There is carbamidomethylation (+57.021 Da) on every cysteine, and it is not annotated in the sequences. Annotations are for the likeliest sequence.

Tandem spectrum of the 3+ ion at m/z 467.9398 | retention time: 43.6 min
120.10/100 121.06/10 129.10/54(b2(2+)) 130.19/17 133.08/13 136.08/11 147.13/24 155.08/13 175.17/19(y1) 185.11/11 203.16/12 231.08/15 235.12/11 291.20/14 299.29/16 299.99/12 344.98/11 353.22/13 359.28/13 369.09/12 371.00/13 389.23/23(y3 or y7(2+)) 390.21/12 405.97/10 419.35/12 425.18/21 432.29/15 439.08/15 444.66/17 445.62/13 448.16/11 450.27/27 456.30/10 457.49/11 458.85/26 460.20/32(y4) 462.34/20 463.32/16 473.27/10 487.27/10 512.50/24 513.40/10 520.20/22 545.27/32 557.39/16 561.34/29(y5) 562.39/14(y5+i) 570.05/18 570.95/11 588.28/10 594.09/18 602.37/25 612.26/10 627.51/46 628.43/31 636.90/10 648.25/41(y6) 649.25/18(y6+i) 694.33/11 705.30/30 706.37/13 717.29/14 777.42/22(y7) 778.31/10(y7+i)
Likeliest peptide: KKTPGLESTATIR
Reliability: near certain, 99%
Next best: nothing close
Formula: C60H108N18O20; Calculated monoisotopic mass: 1400.7987 Da; Share of listed intensity explained: 21%; Bonds covered: 6 of 12; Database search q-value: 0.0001; Precursor neutral mass: 1400.798 Da; Order not fixed by the main ion series: T3-L6, A10-I12

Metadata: Sampled organism(s): Mus musculus. Conditions of this sample: material: foetal testis; time: embryonic day 16.5; genotype: Spocd1 HA-tagged (Spocd1HA/+); treatment: benzonase; extract: anti-HA immunoprecipitation. Proteins were proteolysed with trypsin. MS/MS on Orbitrap Fusion Lumos, fragmentation by HCD. Fragments were measured at unit resolution, so match them within 0.5 m/z.